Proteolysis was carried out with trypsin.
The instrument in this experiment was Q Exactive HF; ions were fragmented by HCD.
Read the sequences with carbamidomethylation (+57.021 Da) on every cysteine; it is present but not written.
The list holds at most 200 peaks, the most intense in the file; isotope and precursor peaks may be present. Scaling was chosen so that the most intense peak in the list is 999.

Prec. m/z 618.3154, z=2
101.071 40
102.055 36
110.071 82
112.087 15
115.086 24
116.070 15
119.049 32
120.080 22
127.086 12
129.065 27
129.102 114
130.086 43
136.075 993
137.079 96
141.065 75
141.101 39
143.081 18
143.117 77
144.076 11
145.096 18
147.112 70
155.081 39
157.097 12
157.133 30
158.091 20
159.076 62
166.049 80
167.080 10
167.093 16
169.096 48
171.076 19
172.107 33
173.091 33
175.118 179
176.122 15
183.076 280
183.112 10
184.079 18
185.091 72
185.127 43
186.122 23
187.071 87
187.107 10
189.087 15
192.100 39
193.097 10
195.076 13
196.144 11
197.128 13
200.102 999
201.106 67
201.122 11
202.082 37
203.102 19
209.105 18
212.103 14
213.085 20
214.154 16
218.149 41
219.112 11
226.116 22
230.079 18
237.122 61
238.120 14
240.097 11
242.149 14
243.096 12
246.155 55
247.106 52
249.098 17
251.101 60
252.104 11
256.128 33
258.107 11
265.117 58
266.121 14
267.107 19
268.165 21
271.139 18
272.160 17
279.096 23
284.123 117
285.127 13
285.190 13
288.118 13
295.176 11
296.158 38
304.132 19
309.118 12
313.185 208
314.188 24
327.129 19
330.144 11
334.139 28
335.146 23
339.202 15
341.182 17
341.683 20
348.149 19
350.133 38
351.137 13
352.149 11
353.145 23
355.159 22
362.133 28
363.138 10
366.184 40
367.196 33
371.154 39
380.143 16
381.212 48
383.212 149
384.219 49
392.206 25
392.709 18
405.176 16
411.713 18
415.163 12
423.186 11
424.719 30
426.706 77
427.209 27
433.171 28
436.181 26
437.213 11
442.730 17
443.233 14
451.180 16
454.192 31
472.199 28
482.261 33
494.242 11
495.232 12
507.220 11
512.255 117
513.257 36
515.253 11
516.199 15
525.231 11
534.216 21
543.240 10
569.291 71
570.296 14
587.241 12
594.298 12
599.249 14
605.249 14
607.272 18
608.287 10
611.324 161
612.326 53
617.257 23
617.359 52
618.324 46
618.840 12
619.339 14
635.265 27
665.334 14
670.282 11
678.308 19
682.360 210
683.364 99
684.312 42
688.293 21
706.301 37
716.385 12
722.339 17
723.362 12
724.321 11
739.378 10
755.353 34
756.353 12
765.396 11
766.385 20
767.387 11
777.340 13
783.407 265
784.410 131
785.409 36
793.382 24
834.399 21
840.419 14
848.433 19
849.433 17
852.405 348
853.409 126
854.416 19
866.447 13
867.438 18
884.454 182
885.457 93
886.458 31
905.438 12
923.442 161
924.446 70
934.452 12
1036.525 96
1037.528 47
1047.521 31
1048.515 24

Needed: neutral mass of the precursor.
Using (m/z − 1.00728) × 2, the mass is 1234.616 Da.

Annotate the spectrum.
147.11 is y1 +K, 218.15 is y2 +A, 381.21 is y3 +Y, 482.26 is y4 +T, 569.29 is y5 +S, 684.31 is y6 +D, 755.35 is y7 +A, 852.41 is y8 +P, 426.71 is y8++, 923.44 is y9 +A, 1036.53 is y10 +I, 200.10 is b2 +AQ, 313.19 is b3 +I, 129.10 is y1-H2O, 130.09 is y1-NH3, 201.12 is y2-NH3, 834.40 is y8-H2O, 905.44 is y9-H2O, 183.08 is b2-NH3, 295.18 is b3-H2O, 296.16 is b3-NH3, 367.20 is b4-NH3, 172.11 is a2, 285.19 is a3, 141.10 is internal AP-CO, 157.13 is internal IA-CO, 159.08 is internal AD-CO, 169.10 is internal AP, 171.08 is internal ST-H2O, 185.13 is internal IA, 187.07 is internal AD, 189.09 is internal ST, 214.15 is internal QI-CO, 237.12 is internal TY-CO, 242.15 is internal QI, 247.11 is internal TY-H2O, 265.12 is internal TY, 284.12 is internal PAD, 334.14 is internal STY-H2O, 352.15 is internal STY, 355.16 is internal APAD, 371.15 is internal PADS, 423.19 is internal STYA, 472.20 is internal PADST, 635.27 is internal PADSTY, 101.07 is imm. Q, 136.08 is imm. Y, 137.08 is imm. Y M+1, 184.08 is b2-NH3 M+1, 201.11 is b2 M+1, 266.12 is internal TY M+1, 285.13 is internal PAD M+1, 314.19 is b3 M+1, 427.21 is y8++ M+1, 570.30 is y5 M+1, 756.35 is y7 M+1, 853.41 is y8 M+1, 854.42 is y8 M+2, 924.45 is y9 M+1, 1037.53 is y10 M+1

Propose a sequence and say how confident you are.
AQIAPADSTYAK (secure, 99%)

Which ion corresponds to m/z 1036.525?
m/z 1036.525, ion y10, the last 10 residues (IAPADSTYAK), charge 1+.

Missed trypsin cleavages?
None were missed.